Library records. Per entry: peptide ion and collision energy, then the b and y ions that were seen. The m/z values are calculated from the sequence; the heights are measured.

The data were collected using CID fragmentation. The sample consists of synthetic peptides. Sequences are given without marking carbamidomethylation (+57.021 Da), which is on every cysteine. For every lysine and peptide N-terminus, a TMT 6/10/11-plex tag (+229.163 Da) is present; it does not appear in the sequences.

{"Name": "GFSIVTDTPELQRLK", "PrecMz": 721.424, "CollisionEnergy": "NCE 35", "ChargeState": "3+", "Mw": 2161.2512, "productMz": [287.192, 376.276, 434.260, 443.805, 489.360, 508.327, 521.292, 556.853, 607.377, 634.376, 664.890, 715.414, 733.445, 764.948, 821.490, 834.492, 837.457, 865.006, 893.999, 938.541, 949.519, 1050.567, 1112.699, 1213.747, 1276.662, 1429.821], "rel": [10, 50, 20, 110, 40, 10, 30, 50, 1000, 80, 20, 10, 60, 40, 20, 30, 40, 50, 20, 20, 470, 40, 30, 20, 20, 10], "ann": ["b1", "y1", "b2", "y5(2+)", "y2", "y6(2+)", "b3", "y7(2+)", "y8(2+)", "b4", "y9(2+)", "y10(2+)", "b5", "y11(2+)", "y12(2+)", "b6", "b13(2+)", "y13(2+)", "b14(2+)", "y14(2+)", "b7", "b8", "y7", "y8", "b10", "y10"]}

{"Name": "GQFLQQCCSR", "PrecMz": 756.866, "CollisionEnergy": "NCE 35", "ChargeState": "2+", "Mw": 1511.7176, "productMz": [262.151, 287.192, 355.639, 415.250, 422.182, 549.745, 562.319, 582.212, 675.403, 710.271, 803.461, 838.329, 931.520, 951.414, 1091.551, 1098.482, 1226.541, 1251.581, 1338.613], "rel": [50, 180, 10, 440, 130, 10, 700, 280, 1000, 420, 900, 510, 590, 510, 320, 510, 210, 140, 230], "ann": ["y2", "b1", "y5(2+)", "b2", "y3", "y8(2+)", "b3", "y4", "b4", "y5", "b5", "y6", "b6", "y7", "b7", "y8", "y9", "b8", "b9"]}

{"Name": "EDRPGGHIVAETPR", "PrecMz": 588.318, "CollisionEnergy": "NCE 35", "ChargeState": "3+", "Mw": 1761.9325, "productMz": [175.119, 272.172, 315.674, 359.213, 373.219, 421.222, 461.759, 474.240, 490.270, 502.262, 518.780, 546.293, 567.307, 573.299, 595.828, 630.341, 631.346, 645.357, 672.367, 695.867, 702.871, 746.391, 784.415, 785.452, 794.918, 841.437, 922.510, 978.495, 979.532, 1036.553, 1091.579, 1133.606], "rel": [30, 50, 70, 70, 300, 50, 20, 250, 270, 50, 10, 250, 100, 850, 120, 40, 280, 360, 310, 1000, 170, 210, 10, 170, 100, 10, 20, 10, 20, 10, 20, 60], "ann": ["y1", "y2", "b3(2+)", "b1", "y3", "b6(2+)", "y8(2+)", "b2", "y9(2+)", "y4", "y10(2+)", "b8(2+)", "y11(2+)", "y5", "b9(2+)", "b3", "b10(2+)", "y12(2+)", "y6", "b11(2+)", "y13(2+)", "b12(2+)", "b5", "y7", "b13(2+)", "b6", "y8", "b7", "y9", "y10", "b8", "y11"]}

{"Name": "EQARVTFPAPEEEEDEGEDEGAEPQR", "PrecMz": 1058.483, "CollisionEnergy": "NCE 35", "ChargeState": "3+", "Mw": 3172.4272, "productMz": [357.708, 359.213, 400.230, 457.766, 487.271, 529.273, 531.301, 558.308, 579.827, 600.310, 615.346, 657.331, 663.872, 714.410, 728.393, 786.374, 792.915, 813.478, 857.436, 859.835, 901.401, 914.526, 921.957, 972.883, 979.471, 1008.401, 1030.444, 1043.992, 1061.594, 1072.503, 1087.465, 1130.462, 1137.024, 1180.985, 1194.537, 1216.508, 1229.684, 1230.520, 1259.059, 1287.569, 1308.570, 1323.088, 1331.535, 1344.089, 1387.609, 1408.118, 1436.136, 1455.779, 1460.577, 1500.165, 1584.822, 1589.620, 1713.865, 1718.662, 1842.907, 1847.705, 1944.758, 1957.934], "rel": [20, 20, 240, 30, 20, 40, 60, 20, 70, 30, 160, 260, 20, 80, 190, 600, 260, 30, 300, 10, 180, 80, 320, 140, 1000, 10, 80, 240, 130, 60, 320, 40, 140, 10, 700, 530, 340, 130, 330, 100, 60, 190, 210, 60, 860, 70, 20, 40, 150, 170, 30, 100, 30, 100, 10, 20, 80, 20], "ann": ["b4(2+)", "b1", "y3", "b6(2+)", "b2", "y4", "b7(2+)", "b3", "b8(2+)", "y5", "b9(2+)", "y6", "b10(2+)", "b4", "b11(2+)", "y7", "b12(2+)", "b5", "b13(2+)", "y15(2+)", "y8", "b6", "b14(2+)", "y17(2+)", "b15(2+)", "y18(2+)", "y9", "b16(2+)", "b7", "b17(2+)", "y10", "y20(2+)", "b18(2+)", "y21(2+)", "b19(2+)", "y11", "b9", "y22(2+)", "b20(2+)", "b21(2+)", "y23(2+)", "b22(2+)", "y12", "y24(2+)", "b23(2+)", "y25(2+)", "b24(2+)", "b11", "y13", "b25(2+)", "b12", "y14", "b13", "y15", "b14", "y16", "y17", "b15"]}

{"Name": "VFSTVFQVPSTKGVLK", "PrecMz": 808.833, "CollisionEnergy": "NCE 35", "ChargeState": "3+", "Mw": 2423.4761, "productMz": [329.239, 376.276, 476.307, 489.360, 501.857, 552.381, 563.339, 588.428, 595.897, 644.424, 664.387, 693.958, 757.987, 763.455, 831.521, 881.056, 890.524, 910.524, 919.035, 931.579, 968.569, 975.095, 1002.708, 1025.111, 1038.582, 1048.630, 1103.755, 1137.651, 1190.787, 1287.840, 1386.908], "rel": [70, 70, 50, 70, 30, 50, 40, 20, 10, 1000, 90, 170, 60, 230, 120, 90, 40, 90, 20, 30, 50, 50, 30, 40, 170, 130, 20, 210, 20, 290, 30], "ann": ["b1", "y1", "b2", "y2", "y5(2+)", "y6(2+)", "b3", "y3", "y7(2+)", "y8(2+)", "b4", "y9(2+)", "y10(2+)", "b5", "y11(2+)", "y12(2+)", "b12(2+)", "b6", "b13(2+)", "y13(2+)", "b14(2+)", "y14(2+)", "y5", "b15(2+)", "b7", "y15(2+)", "y6", "b8", "y7", "y8", "y9"]}

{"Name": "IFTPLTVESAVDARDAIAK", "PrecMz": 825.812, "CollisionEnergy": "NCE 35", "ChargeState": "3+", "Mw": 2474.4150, "productMz": [343.254, 376.276, 447.313, 487.303, 490.323, 544.817, 560.397, 591.370, 594.351, 629.869, 631.434, 673.385, 737.907, 746.461, 787.441, 801.507, 837.965, 865.488, 894.507, 902.562, 923.001, 943.033, 958.520, 973.599, 993.557, 1001.623, 1015.062, 1050.581, 1067.091, 1088.626, 1130.666, 1187.695, 1217.698, 1258.732, 1288.735, 1345.764, 1387.803, 1474.806, 1502.830, 1573.875, 1674.922, 1729.969], "rel": [250, 160, 210, 850, 220, 40, 90, 330, 10, 50, 360, 360, 50, 180, 70, 140, 60, 90, 50, 120, 380, 1000, 60, 190, 340, 70, 120, 140, 1000, 60, 140, 40, 20, 20, 30, 50, 40, 30, 310, 20, 10, 10], "ann": ["b1", "y1", "y2", "y7(2+)", "b2", "y8(2+)", "y3", "b3", "y9(2+)", "y10(2+)", "y4", "y11(2+)", "y12(2+)", "y5", "y13(2+)", "b5", "y14(2+)", "b14(2+)", "y15(2+)", "y6", "b15(2+)", "y16(2+)", "b16(2+)", "y7", "y17(2+)", "b7", "b17(2+)", "b18(2+)", "y18(2+)", "y8", "b8", "y9", "b9", "y10", "b10", "y11", "b11", "y12", "b12", "y13", "y14", "b14"]}

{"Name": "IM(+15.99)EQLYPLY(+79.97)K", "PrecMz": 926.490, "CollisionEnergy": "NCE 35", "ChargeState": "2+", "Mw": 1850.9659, "productMz": [343.254, 376.276, 490.290, 619.305, 732.389, 747.391, 829.442, 860.475, 992.506, 1023.538, 1105.590, 1120.591, 1233.675, 1362.691, 1476.705, 1509.726], "rel": [80, 160, 50, 180, 50, 130, 1000, 340, 400, 540, 140, 20, 40, 20, 50, 60], "ann": ["b1", "y1", "b2", "y2", "y3", "b4", "y4", "b5", "y5", "b6", "y6", "b7", "b8", "y8", "b9", "y9"]}

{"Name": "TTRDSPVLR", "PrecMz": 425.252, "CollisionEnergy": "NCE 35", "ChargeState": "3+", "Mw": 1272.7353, "productMz": [175.119, 242.666, 286.182, 288.203, 294.687, 331.218, 343.695, 352.200, 387.271, 395.716, 432.266, 444.243, 472.270, 484.324, 493.777, 550.319, 571.356, 588.367, 686.383, 986.547], "rel": [310, 140, 40, 100, 180, 70, 90, 1000, 180, 290, 80, 40, 50, 500, 920, 570, 450, 20, 220, 40], "ann": ["y1", "y4(2+)", "y5(2+)", "y2", "b3(2+)", "b1", "y6(2+)", "b4(2+)", "y3", "b5(2+)", "b2", "b6(2+)", "y8(2+)", "y4", "b7(2+)", "b8(2+)", "y5", "b3", "y6", "b7"]}

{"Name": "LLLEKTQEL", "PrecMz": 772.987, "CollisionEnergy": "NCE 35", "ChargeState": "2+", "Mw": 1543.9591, "productMz": [343.254, 456.338, 490.251, 528.365, 569.422, 578.889, 601.863, 642.918, 698.465, 707.440, 847.509, 976.551, 1055.723, 1089.635, 1156.771, 1202.719], "rel": [200, 250, 10, 190, 180, 100, 30, 590, 260, 1000, 270, 280, 30, 300, 30, 450], "ann": ["b1", "b2", "y4", "b5(2+)", "b3", "b6(2+)", "y8(2+)", "b7(2+)", "b4", "b8(2+)", "y5", "y6", "b5", "y7", "b6", "y8"]}